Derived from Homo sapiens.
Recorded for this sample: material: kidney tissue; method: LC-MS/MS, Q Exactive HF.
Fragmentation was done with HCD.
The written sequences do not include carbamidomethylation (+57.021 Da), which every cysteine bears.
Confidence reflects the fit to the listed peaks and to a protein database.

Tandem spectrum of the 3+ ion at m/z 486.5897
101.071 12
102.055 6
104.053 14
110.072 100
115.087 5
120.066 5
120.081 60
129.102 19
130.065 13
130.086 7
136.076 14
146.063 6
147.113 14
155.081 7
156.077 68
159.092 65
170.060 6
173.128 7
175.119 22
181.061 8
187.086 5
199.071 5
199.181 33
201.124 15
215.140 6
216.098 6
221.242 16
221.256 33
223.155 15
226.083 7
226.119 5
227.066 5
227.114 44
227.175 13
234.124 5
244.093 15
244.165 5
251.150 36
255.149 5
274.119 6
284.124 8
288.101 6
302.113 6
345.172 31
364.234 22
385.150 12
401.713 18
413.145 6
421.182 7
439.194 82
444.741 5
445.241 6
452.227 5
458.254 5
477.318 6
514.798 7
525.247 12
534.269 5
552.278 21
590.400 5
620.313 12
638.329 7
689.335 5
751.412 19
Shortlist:
1. QDWLILHIPDAH, 99%
Modifications: none; Formula: C68H100N18O18; Monoisotopic mass: 1456.7463 Da; Error: +0.7 ppm; Share of listed intensity explained: 66%; Backbone bonds with an ion: 9 of 11; Taxon: Homo sapiens; Order not fixed by the main ion series: Q1-D2, P9-D10
Identified fragments:
101.071	a1
110.072	H immonium
156.077	y1
159.092	W immonium
199.181	int LI-CO
216.098	a2
223.155	int LH-CO
226.083	b2-H2O
227.066	b2-NH3
227.114	y2
227.175	int LI
244.093	b2
251.150	int LH
274.119	int DW-CO
284.124	int PDA
302.113	int DW
345.172	y6^2+
364.234	int ILH
401.713	y7^2+
413.145	b3-NH3
421.182	y4-H2O
439.194	y4
444.741	b7-H2O^2+
445.241	b7-H2O^2+ iso1
458.254	y8^2+
477.318	int LILH
514.798	y9^2+
525.247	b4-H2O
534.269	y5-H2O
552.278	y5
638.329	b5-H2O
689.335	y6
751.412	b6-H2O